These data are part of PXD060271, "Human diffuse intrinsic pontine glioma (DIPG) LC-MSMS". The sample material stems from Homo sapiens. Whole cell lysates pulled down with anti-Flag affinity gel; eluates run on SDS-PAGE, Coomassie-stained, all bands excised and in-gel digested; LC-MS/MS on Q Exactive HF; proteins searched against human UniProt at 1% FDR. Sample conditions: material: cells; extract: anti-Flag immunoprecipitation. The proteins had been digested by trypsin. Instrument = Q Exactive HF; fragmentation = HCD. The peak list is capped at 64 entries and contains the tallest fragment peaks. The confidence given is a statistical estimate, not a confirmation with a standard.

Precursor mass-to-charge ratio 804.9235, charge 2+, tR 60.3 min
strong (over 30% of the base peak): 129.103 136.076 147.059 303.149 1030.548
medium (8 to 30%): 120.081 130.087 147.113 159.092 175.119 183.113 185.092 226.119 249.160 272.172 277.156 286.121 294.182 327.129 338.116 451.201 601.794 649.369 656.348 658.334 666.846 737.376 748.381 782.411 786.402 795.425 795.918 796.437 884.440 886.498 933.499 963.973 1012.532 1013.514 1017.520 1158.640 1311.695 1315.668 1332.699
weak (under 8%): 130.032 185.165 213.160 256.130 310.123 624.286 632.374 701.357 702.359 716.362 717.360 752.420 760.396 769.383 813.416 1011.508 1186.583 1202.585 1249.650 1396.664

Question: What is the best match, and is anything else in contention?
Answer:
  IYC(pam)KPHFNQLFK (good)

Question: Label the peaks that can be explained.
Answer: 1030.55 y8+, 129.10 y1-H2O+, 303.15 C(pam)K internal, 136.08 Y immonium, 249.16 a2+, 147.11 y1+, 796.44 y6+, 451.20 b3+, 294.18 y2+, 795.92 p-H2O++, 666.85 y10++, 1332.70 y10+, 748.38 y11++, 120.08 F immonium, 1158.64 y9+, 737.38 PHFNQL internal, 277.16 b2+, 338.12 YC(pam) internal, 933.50 y7+, 130.09 y1-NH3+, 649.37 y5+, 1013.51 y8-NH3+, 601.79 b9++, 1315.67 b10+, 658.33 b10++, 1202.59 b9+, 624.29 PHFNQ internal, 813.42 b6+, 310.12 YC(pam)-CO internal

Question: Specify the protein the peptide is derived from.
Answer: LIM domain and actin-binding protein 1 (LIMA1, Q9UHB6), residues 436 to 447.